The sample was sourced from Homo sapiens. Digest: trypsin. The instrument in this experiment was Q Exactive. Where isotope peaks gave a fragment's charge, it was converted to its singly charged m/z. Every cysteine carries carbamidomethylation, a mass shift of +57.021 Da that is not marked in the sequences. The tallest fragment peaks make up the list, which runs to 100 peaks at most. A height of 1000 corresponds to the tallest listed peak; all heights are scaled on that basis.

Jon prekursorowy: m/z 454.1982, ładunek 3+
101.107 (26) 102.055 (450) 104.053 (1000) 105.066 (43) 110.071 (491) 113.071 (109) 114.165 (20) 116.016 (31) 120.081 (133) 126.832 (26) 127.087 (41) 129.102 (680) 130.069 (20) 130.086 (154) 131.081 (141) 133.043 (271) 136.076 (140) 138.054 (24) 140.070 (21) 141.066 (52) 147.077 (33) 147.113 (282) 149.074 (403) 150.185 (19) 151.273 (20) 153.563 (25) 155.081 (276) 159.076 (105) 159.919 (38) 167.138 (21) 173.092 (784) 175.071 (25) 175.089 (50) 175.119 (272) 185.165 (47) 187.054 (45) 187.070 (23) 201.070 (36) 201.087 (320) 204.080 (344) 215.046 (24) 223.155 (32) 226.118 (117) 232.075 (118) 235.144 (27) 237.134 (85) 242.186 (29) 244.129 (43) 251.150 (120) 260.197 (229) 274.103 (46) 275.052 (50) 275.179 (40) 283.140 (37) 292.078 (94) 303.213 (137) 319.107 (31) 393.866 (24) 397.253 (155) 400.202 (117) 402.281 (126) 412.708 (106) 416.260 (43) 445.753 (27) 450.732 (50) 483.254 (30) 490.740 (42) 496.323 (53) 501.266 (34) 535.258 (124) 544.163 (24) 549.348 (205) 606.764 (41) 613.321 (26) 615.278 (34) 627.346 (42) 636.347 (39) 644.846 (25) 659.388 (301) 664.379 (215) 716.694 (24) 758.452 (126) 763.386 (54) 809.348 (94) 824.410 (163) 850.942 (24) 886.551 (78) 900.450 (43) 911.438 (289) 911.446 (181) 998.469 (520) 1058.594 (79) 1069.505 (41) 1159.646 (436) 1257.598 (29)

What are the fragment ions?
175.119 [y1], 303.213 [y2], 402.281 [y3], 549.348 [y4], 275.179 [y4++], 664.379 [y5], 824.410 [y6], 412.708 [y6++], 911.438 [y7], 998.469 [y8], 1069.505 [y9], 535.258 [y9++], 615.278 [y10++], 292.078 [b2], 490.740 [y8-H2O++], 606.764 [y10-NH3++], 319.107 [internal CAS], 101.107 [imm K], 104.053 [imm M], 120.081 [imm F], 133.043 [imm C(cam)]

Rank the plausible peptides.
MCASSCDFVKR [0.99]

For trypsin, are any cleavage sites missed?
1 (after K10).

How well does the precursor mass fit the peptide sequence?
Error -0.4 ppm vs. calculated m/z 454.1984.

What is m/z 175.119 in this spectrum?
The peak at m/z 175.119 belongs to y1, i.e. the last residue (R), charge 1+.

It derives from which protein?
Lymphocyte antigen 6H (LY6H, O94772), residues 72 to 82.